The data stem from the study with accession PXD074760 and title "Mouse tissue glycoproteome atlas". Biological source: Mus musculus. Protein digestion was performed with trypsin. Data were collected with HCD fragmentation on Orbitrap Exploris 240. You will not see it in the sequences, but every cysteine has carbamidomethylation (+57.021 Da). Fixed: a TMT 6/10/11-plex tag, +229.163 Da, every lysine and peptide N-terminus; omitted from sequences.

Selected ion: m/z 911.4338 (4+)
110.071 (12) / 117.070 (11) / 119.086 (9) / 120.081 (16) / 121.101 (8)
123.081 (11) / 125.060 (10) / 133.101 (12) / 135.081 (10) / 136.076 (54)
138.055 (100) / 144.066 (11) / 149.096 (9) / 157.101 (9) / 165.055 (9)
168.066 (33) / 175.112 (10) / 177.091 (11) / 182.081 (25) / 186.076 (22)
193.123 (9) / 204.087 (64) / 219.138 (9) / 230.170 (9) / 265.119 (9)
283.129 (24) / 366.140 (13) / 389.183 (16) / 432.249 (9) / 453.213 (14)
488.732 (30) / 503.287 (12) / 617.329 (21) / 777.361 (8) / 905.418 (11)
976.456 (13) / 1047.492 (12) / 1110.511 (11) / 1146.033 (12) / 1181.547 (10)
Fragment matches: 136.076: immonium Y; 182.081: y1; 283.129: y2; 617.329: b4; 120.081: immonium F; 976.456: b7; 1047.492: b8; 503.287: b3; 1146.033: b21²⁺; 110.071: immonium H; 905.418: b6; 1110.511: b20²⁺; 1181.547: b22²⁺; 265.119: y2-H2O; 230.170: intact tag; 432.249: b2; 777.361: b5
Ranked matches: {"AMANCQAAQGQYVHTGSSGAAATQSLFTASYTY": "90%"}
Mass error: +9.4 ppm
Share of listed intensity explained: 38%
Bonds covered: 12 of 32
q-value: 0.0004
Species: Mus musculus
Observed mass: 3641.706 Da
Order not shown by the fragments: A1-M2, Q9-A20, T23-Y31